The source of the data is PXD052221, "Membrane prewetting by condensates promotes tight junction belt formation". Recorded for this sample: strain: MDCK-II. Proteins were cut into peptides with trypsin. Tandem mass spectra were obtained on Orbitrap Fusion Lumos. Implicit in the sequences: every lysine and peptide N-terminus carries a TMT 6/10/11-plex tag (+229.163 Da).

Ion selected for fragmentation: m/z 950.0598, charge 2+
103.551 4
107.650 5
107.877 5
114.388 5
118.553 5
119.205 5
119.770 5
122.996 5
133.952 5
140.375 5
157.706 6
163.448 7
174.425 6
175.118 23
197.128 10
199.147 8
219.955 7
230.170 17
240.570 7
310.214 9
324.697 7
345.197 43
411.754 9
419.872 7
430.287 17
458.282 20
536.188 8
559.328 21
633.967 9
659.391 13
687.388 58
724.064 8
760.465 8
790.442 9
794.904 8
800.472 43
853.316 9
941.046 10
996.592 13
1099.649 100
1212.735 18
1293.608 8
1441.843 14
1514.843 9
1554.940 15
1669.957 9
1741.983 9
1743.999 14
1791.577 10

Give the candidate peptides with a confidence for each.
DLTQLPVITSNTIVR
Match confidence: 0.99

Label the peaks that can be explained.
175.12 (y1 +R) | 790.44 (y7) | 1099.65 (y10 +PVI) | 1212.74 (y11 +L) | 1441.84 (y13 +TQ) | 345.20 (b1 +D) | 458.28 (b2 +L) | 559.33 (b3 +T) | 687.39 (b4 +Q) | 800.47 (b5 +L) | 996.59 (b7 +PV) | 430.29 (a2) | 659.39 (a4) | 941.05 (parent-18(2+)) | 197.13 (internal-PV) | 310.21 (internal-LPV) | 230.17 (cleaved tag)

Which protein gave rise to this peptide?
SEC24 homolog B, COPII coat complex component (SEC24B, A0A8C0TJA7), residues 580 to 594.